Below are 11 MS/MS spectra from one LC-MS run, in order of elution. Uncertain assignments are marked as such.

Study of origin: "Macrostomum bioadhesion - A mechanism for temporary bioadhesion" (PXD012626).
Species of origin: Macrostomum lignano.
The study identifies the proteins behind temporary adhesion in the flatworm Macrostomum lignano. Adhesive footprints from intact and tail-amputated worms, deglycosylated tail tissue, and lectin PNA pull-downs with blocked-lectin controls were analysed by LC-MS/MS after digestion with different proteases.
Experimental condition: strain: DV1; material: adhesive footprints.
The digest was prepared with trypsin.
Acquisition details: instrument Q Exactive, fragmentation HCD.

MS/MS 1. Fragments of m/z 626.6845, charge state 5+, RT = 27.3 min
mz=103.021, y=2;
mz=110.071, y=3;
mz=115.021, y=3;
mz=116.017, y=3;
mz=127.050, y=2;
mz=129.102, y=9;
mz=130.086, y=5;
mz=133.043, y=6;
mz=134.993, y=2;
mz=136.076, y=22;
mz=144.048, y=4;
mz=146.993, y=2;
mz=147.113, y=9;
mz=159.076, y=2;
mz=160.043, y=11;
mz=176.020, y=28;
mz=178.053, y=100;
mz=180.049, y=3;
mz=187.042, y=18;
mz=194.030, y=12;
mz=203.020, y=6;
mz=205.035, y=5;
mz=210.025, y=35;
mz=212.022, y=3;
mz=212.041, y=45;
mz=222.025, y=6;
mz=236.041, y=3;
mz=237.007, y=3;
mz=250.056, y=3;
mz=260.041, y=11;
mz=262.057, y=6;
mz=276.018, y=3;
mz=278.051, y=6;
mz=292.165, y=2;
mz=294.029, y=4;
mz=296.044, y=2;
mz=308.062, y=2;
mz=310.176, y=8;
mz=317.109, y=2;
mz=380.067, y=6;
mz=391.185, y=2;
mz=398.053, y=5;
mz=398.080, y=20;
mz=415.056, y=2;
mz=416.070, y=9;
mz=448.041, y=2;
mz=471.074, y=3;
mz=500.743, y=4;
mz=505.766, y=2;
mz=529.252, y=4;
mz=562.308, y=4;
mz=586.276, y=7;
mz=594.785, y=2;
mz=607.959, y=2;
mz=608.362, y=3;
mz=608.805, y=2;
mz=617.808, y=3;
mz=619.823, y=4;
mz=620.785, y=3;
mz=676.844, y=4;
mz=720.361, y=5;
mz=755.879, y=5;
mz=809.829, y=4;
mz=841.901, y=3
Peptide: YGGHVRGLC(+57.02)GNC(+57.02)DGDASNDLTDRAGTVYK isolated at M+1 (90%)
Monoisotopic mass: 3127.3836 Da | Bond coverage: 12 of 28 | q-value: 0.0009 | Measured neutral mass: 3128.386 Da (M+1 peak) | Order taken from the database: Y1-C9, C12-D13, G14-D15, T21-V27
Ions assigned:
- 136.076: Y immonium
- 147.113: y1
- 129.102: y1-H2O
- 310.176: y2
- 586.276: b11²⁺
- 133.043: C(cam) immonium
- 720.361: y13²⁺
- 130.086: y1-NH3
- 755.879: y14²⁺
- 619.823: y11²⁺
- 529.252: b10²⁺
- 676.844: y12²⁺
- 809.829: b15²⁺
- 500.743: b9²⁺
- 562.308: y10²⁺
- 841.901: y16²⁺
- 110.071: H immonium
- 505.766: y9²⁺
- 292.165: y2-H2O
- 391.185: b11³⁺

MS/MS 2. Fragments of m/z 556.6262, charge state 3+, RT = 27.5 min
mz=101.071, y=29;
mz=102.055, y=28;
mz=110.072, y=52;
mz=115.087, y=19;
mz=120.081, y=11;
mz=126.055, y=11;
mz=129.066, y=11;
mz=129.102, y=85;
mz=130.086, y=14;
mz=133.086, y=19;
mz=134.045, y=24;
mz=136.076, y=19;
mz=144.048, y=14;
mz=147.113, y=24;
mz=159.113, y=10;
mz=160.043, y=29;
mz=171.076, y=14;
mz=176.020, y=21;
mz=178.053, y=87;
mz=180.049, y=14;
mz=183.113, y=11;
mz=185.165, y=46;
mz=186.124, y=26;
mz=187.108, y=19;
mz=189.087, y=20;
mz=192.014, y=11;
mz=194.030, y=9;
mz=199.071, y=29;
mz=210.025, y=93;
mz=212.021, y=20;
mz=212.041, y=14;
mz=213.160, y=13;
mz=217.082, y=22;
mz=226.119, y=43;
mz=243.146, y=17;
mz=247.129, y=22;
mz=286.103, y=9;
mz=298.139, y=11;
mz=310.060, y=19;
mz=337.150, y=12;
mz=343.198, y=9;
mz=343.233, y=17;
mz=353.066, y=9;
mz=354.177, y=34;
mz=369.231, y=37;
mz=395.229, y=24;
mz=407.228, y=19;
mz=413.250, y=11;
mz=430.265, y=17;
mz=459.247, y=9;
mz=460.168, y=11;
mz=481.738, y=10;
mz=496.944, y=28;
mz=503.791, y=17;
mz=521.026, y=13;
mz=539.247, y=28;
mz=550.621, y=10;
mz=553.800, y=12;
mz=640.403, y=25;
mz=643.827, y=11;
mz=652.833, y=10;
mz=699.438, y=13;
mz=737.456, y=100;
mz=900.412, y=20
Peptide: ESSSSPQQVPPISPVK isolated at M+1 (90%)
Monoisotopic mass: 1665.8574 Da | Bond coverage: 6 of 15 | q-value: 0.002 | Measured neutral mass: 1666.857 Da (M+1 peak) | Order taken from the database: E1-S2, S3-V9, P11-I12, P14-V15
Ions assigned:
- 737.456: y7
- 129.102: y1-H2O
- 369.231: y7²⁺
- 354.177: int PQQ
- 101.071: Q immonium
- 199.071: b2-H2O
- 102.055: a1
- 640.403: y6
- 147.113: y1
- 395.229: int PPIS
- 217.082: b2
- 189.087: a2
- 430.265: y4
- 343.233: y3
- 130.086: y1-NH3
- 460.168: b5-H2O
- 550.621: precursor-NH3³⁺
- 286.103: b3-H2O

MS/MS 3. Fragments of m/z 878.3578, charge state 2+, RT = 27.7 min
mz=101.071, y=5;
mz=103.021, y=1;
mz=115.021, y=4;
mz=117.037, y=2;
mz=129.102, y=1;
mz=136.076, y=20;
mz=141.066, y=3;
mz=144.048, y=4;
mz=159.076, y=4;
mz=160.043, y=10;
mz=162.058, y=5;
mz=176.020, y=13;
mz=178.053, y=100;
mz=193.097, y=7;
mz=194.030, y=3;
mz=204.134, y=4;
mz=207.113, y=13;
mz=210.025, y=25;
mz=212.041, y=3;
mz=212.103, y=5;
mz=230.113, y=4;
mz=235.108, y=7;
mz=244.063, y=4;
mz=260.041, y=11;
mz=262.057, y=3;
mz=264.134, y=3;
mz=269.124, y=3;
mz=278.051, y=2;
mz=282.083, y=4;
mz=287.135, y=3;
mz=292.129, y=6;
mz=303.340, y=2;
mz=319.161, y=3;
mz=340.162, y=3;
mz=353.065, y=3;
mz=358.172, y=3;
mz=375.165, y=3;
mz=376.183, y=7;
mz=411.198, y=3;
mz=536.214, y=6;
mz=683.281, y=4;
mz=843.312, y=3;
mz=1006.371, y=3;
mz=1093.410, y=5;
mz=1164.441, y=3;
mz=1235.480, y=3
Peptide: YAGTQAASYC(+57.02)FC(+57.02)GD(+57.02)K (45%); alternatively YAGTQAASYC(+57.02)FC(+57.02)GDK(+57.02) (30%); alternatively another sequence or form (25%)
Positional isomers that this scan does not fully resolve.
Measured neutral mass: 1754.701 Da
Ions assigned for the first candidate:
- 136.076: Y immonium
- 207.113: a2
- 235.108: b2
- 376.183: y3
- 536.214: y4
- 292.129: b3
- 1093.410: y8
- 212.103: int AGT-H2O
- 101.071: Q immonium
- 230.113: int AGT
- 683.281: y5
- 264.134: a3
- 843.312: y6
- 319.161: y2
- 358.172: y3-H2O
- 269.124: int GTQ-H2O
- 375.165: b4-H2O
- 1006.371: y7
- 1164.441: y9
- 1235.480: y10
- 287.135: int GTQ
- 129.102: y1-H2O

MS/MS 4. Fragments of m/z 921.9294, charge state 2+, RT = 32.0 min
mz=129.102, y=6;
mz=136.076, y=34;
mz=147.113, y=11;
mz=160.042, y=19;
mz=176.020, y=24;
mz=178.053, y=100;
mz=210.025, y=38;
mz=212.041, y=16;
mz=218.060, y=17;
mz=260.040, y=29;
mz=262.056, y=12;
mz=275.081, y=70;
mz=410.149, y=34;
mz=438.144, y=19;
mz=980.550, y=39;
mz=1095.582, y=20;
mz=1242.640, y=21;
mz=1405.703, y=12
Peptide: C(+57.02)GGYYFN(+0.98)SIYRTNVK (99%)
Monoisotopic mass: 1841.8407 Da | Bond coverage: 7 of 14 | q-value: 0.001 | Measured neutral mass: 1841.844 Da | Order taken from the database: C1-G2, S8-V14
Ions assigned:
- 275.081: b3
- 980.550: y8
- 410.149: a4
- 136.076: Y immonium
- 1242.640: y10
- 1095.582: y9
- 438.144: b4
- 218.060: b2
- 1405.703: y11
- 147.113: y1
- 129.102: y1-H2O

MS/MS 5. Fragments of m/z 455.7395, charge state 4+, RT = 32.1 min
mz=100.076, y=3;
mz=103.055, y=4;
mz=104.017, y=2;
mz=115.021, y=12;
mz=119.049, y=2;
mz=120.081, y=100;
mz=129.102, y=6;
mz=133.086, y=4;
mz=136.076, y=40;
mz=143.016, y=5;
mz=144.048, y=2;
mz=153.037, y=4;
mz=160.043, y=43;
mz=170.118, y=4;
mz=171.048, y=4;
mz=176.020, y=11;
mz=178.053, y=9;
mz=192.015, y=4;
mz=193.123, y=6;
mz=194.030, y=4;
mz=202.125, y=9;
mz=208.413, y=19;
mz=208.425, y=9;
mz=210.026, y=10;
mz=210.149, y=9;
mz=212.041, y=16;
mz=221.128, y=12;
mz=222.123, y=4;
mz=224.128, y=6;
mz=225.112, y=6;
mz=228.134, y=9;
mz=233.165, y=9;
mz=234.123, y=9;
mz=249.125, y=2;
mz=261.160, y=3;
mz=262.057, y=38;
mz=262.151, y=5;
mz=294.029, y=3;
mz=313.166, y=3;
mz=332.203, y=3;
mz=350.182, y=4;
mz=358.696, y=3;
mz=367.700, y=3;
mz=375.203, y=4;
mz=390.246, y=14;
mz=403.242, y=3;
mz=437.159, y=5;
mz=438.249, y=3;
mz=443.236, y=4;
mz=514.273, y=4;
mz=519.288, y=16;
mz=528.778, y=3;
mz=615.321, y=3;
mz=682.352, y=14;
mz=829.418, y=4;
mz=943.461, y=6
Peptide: AGRTQTFLNFYESRK isolated at M+2 (99%)
Monoisotopic mass: 1816.9220 Da | Bond coverage: 8 of 14 | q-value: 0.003 | Measured neutral mass: 1818.929 Da (M+2 peak) | Order taken from the database: A1-Q5, S13-K15
Ions assigned:
- 120.081: F immonium
- 136.076: Y immonium
- 519.288: y4
- 682.352: y5
- 390.246: y3
- 943.461: y7
- 129.102: y1-H2O
- 829.418: y6
- 514.273: b5
- 443.236: int GRTQ
- 375.203: int FLN
- 528.778: y8²⁺
- 615.321: b6
- 249.125: b5-NH3²⁺

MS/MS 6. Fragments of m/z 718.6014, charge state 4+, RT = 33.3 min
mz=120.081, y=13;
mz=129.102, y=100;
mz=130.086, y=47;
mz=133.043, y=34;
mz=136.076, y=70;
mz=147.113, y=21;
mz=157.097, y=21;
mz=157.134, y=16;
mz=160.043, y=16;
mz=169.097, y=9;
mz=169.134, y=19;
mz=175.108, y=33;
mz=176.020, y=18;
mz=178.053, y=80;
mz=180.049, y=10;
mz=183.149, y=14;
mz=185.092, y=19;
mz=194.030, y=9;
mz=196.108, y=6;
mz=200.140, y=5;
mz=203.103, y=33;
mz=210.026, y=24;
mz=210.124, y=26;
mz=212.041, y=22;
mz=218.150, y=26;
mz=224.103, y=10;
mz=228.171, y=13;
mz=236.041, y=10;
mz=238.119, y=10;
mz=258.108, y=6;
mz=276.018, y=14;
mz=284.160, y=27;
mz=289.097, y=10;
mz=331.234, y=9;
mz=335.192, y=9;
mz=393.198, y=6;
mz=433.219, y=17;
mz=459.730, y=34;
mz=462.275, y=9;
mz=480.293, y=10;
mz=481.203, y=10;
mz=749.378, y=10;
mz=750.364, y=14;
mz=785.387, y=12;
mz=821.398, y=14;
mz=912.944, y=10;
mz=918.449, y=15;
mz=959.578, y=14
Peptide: TTVKPVSC(+57.02)GDGTWRYVGSPAC(+57.02)QMLAK isolated at M+2 (90%)
Monoisotopic mass: 2868.3721 Da | Bond coverage: 9 of 25 | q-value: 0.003 | Measured neutral mass: 2870.376 Da (M+2 peak) | Order taken from the database: V3-D10, G11-S18, C21-Q22
Ions assigned:
- 129.102: y1-H2O
- 136.076: Y immonium
- 130.086: y1-NH3
- 459.730: y8²⁺
- 133.043: C(cam) immonium
- 175.108: a2
- 203.103: b2
- 284.160: b3-H2O
- 218.150: y2
- 147.113: y1
- 185.092: b2-H2O
- 918.449: y8
- 750.364: y6
- 821.398: y7
- 912.944: y16²⁺
- 462.275: y4
- 331.234: y3
- 200.140: y2-H2O

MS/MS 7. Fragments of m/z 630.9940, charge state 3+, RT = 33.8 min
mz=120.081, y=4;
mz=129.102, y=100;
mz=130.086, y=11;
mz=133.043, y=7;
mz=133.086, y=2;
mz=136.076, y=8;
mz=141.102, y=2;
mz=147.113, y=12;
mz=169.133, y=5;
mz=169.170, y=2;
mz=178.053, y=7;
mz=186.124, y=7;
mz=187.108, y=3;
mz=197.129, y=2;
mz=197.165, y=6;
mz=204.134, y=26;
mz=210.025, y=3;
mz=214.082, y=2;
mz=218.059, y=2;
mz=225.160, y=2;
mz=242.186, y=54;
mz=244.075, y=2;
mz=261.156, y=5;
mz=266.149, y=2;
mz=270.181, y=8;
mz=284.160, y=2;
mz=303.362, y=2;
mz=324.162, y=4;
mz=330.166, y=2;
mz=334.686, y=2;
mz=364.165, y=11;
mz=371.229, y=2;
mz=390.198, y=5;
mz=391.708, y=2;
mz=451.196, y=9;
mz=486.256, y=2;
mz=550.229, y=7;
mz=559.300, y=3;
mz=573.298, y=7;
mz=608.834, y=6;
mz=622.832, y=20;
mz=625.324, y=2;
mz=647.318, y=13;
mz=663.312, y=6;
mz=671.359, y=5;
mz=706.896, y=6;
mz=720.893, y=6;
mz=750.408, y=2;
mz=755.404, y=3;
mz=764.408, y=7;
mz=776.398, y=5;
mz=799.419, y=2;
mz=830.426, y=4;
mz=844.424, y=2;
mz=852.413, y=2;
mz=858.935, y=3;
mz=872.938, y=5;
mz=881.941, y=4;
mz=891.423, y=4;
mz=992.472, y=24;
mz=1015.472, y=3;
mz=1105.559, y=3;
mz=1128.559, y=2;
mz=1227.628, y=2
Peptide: C(+39.99)IRVRNSYLVPVSC(+57.02)GK (70%); alternatively another sequence or form (30%)
Measured neutral mass: 1889.960 Da
Ions assigned:
- 129.102: y1-H2O
- 204.134: y2
- 622.832: b10²⁺
- 647.318: y6
- 147.113: y1
- 130.086: y1-NH3
- 364.165: y3
- 451.196: y4
- 136.076: Y immonium
- 186.124: y2-H2O
- 573.298: b9²⁺
- 133.043: C(cam) immonium
- 764.408: b13²⁺
- 720.893: b12²⁺
- 671.359: b11²⁺
- 872.938: b15²⁺
- 324.162: y6²⁺
- 755.404: b13-H2O²⁺
- 1015.472: b8-NH3
- 187.108: y2-NH3
- 625.324: precursor-NH3³⁺
- 284.160: int PVS
- 844.424: b14²⁺
- 1128.559: b9-NH3
- 852.413: b7-NH3
- 391.708: b6²⁺
- 334.686: b5²⁺
- 1227.628: b10-NH3
- 266.149: int PVS-H2O

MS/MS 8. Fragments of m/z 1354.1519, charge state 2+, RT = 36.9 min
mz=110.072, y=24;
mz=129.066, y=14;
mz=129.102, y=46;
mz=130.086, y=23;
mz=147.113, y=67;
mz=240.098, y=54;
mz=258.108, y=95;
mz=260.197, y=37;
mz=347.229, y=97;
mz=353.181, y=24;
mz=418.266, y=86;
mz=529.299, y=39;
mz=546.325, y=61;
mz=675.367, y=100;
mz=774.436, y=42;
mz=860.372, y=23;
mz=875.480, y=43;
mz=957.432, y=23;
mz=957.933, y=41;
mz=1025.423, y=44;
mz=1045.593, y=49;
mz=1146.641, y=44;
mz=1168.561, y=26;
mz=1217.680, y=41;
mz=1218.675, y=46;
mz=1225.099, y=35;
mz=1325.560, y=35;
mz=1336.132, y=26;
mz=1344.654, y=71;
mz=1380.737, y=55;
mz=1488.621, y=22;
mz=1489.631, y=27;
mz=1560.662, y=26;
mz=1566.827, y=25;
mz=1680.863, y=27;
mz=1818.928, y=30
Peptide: EQIC(+57.02)GGGWHNSVYATGLTVEQASLK isolated at M+2 (50%); alternatively EQIC(+57.02)GGGWHN(+0.98)SVYATGLTVEQASLK isolated at M+1 (50%)
A deamidated peptide is hard to tell from a heavier isotope of the unmodified one.
Measured neutral mass: 2706.289 Da (M+2 peak)
Ions assigned for the first candidate:
- 675.367: y6
- 347.229: y3
- 258.108: b2
- 418.266: y4
- 1344.654: precursor-NH3²⁺
- 147.113: y1
- 546.325: y5
- 1380.737: y13
- 240.098: b2-H2O
- 1045.593: y10
- 129.102: y1-H2O
- 1218.675: y12 iso1
- 1025.423: b9
- 1146.641: y11
- 875.480: y8
- 774.436: y7
- 957.933: b18-NH3²⁺
- 1217.680: y12
- 529.299: y5-NH3
- 260.197: y2
- 1325.560: b12
- 1680.863: y16
- 1489.631: b13 iso1
- 1566.827: y15
- 353.181: b3-H2O
- 110.072: H immonium
- 130.086: y1-NH3
- 957.432: b18-H2O²⁺
- 1488.621: b13

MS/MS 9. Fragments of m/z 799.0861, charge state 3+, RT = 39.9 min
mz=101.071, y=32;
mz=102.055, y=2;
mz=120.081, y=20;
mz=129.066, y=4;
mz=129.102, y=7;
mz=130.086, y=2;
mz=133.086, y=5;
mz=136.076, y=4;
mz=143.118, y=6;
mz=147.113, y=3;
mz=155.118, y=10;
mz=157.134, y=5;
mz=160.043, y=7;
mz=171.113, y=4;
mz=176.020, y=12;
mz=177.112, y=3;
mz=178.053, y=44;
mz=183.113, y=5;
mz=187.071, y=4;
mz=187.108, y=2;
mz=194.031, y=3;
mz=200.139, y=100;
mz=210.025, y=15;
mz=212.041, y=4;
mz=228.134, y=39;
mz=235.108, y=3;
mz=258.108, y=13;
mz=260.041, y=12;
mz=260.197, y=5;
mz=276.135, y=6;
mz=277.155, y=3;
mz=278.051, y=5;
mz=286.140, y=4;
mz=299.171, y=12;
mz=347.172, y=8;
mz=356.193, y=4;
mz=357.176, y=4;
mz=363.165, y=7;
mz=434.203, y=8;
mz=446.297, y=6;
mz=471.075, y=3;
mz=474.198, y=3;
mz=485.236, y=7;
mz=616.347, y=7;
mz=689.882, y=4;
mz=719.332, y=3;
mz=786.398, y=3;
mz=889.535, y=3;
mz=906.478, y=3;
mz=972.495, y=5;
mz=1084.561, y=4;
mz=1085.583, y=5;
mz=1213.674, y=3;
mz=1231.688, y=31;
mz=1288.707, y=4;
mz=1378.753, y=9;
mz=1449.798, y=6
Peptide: (+57.02)-AVAGEVSFQAFPSSASKLDSVLK (85%); alternatively another sequence or form (15%)
Monoisotopic mass: 2394.2431 Da | Bond coverage: 13 of 22 | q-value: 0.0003 | Measured neutral mass: 2394.236 Da | Order taken from the database: S7-Q9, P12-A15, S16-D19, S20-V21
Ions assigned:
- 200.139: a2
- 228.134: b2
- 101.071: a1
- 1231.688: y12
- 120.081: F immonium
- 258.108: int AGE
- 299.171: b3
- 1378.753: y13
- 434.203: int SFQA
- 347.172: int FQA
- 616.347: y12²⁺
- 363.165: int SFQ
- 129.102: y1-H2O
- 485.236: b5
- 143.118: int VA-CO
- 446.297: y4
- 276.135: int FQ
- 1449.798: y14
- 260.197: y2
- 357.176: int VAGE
- 171.113: int VA
- 1084.561: y21²⁺
- 187.071: int GE
- 689.882: y13²⁺
- 356.193: b4
- 286.140: int GEV
- 129.066: b1
- 147.113: y1
- 906.478: y17²⁺
- 235.108: int SF
- 1213.674: y12-H2O
- 889.535: y8
- 187.108: int VS
- 130.086: y1-NH3
- 102.055: E immonium

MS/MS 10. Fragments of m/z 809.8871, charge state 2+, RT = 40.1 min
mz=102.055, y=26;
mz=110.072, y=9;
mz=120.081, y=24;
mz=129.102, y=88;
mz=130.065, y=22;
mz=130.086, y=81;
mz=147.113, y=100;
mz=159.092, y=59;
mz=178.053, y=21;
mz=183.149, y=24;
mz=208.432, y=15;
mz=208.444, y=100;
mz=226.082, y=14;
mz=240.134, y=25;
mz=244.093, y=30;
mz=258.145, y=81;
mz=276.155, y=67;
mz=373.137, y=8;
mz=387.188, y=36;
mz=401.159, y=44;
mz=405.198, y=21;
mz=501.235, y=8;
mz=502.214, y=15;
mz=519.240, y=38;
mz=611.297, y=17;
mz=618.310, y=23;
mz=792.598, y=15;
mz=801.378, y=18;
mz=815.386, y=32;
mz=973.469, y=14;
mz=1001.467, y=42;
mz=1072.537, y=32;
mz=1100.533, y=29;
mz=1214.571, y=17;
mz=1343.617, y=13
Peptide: C(+39.99)TRPIFGWVNEEK (70%); alternatively another sequence or form (30%)
Measured neutral mass: 1617.760 Da
Ions assigned:
- 147.113: y1
- 129.102: y1-H2O
- 258.145: y2-H2O
- 130.086: y1-NH3
- 276.155: y2
- 159.092: W immonium
- 401.159: b3
- 1001.467: b8
- 519.240: y4
- 387.188: y3-H2O
- 1072.537: a9
- 815.386: b7
- 244.093: int NE
- 1100.533: b9
- 102.055: E immonium
- 120.081: F immonium
- 618.310: y5
- 405.198: y3
- 801.378: precursor-NH3²⁺
- 1214.571: b10
- 611.297: b5
- 502.214: y4-NH3
- 226.082: int NE-H2O
- 973.469: a8
- 1343.617: b11
- 501.235: b8²⁺
- 373.137: int NEE

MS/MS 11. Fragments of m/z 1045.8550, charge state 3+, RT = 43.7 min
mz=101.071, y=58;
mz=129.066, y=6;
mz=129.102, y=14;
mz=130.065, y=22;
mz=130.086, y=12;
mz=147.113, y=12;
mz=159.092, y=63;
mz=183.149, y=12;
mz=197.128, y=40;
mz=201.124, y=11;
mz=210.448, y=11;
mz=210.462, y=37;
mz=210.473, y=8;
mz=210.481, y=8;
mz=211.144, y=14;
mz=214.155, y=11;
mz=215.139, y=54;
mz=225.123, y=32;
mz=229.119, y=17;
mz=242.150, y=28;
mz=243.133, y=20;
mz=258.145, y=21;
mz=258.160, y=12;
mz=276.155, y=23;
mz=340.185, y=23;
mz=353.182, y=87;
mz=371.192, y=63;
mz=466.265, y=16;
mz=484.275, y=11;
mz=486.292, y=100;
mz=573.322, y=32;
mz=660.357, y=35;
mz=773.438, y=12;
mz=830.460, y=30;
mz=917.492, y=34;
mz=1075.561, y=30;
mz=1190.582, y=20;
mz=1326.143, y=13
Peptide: ELQLSESYPRDVWVELDGTSGLSSPLEK isolated at M+1 (90%)
Monoisotopic mass: 3133.5455 Da | Bond coverage: 13 of 27 | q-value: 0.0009 | Measured neutral mass: 3134.543 Da (M+1 peak) | Order taken from the database: E1-L2, S5-L16, G18-T19, P25-L26
Ions assigned:
- 486.292: y4
- 353.182: b3-H2O
- 159.092: W immonium
- 371.192: b3
- 101.071: Q immonium
- 215.139: a2
- 660.357: y6
- 917.492: y9
- 225.123: b2-H2O
- 573.322: y5
- 1075.561: y11
- 830.460: y8
- 242.150: int LQ
- 276.155: y2
- 340.185: int PLE
- 258.145: y2-H2O
- 243.133: b2
- 1190.582: y12
- 229.119: int VE
- 466.265: b4-H2O
- 129.102: y1-H2O
- 211.144: int PL
- 1326.143: y24²⁺
- 773.438: y7
- 147.113: y1
- 130.086: y1-NH3
- 183.149: int PL-CO
- 214.155: int LQ-CO
- 484.275: b4
- 201.124: int LS